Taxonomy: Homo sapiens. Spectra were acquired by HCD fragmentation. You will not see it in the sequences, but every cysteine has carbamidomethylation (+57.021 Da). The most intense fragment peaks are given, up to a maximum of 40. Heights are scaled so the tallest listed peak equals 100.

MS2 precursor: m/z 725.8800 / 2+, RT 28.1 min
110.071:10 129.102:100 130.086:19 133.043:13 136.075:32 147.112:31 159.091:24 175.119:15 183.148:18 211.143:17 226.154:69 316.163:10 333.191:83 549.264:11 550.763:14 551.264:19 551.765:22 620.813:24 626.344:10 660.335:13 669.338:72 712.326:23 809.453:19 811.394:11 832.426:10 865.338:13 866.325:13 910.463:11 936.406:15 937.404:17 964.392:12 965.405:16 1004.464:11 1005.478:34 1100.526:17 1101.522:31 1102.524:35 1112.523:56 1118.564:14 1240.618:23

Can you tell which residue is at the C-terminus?
Lysine (K).

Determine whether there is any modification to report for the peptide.
Modifications to report: none.

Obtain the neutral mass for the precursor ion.
Neutral mass = 2 × (m/z − 1.00728) = 1449.745 Da.

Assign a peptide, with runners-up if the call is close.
{"IPKSDVVYTDWK": "99%"}

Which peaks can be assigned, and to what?
129.102 [y(1)-H2O], 333.191 [y(2)], 669.338 [y(11)++], 226.154 [internal PK], 1112.523 [y(9)], 136.075 [Y immonium], 147.112 [y(1)], 159.091 [W immonium], 620.813 [y(10)++], 1240.618 [y(10)], 712.326 [y(5)], 130.086 [y(1)-NH3], 183.148 [a(2)], 211.143 [b(2)], 1118.564 [b(10)], 660.335 [y(11)-H2O++], 549.264 [y(4)], 910.463 [y(7)], 811.394 [y(6)], 316.163 [y(2)-NH3], 626.344 [internal PKSDVV]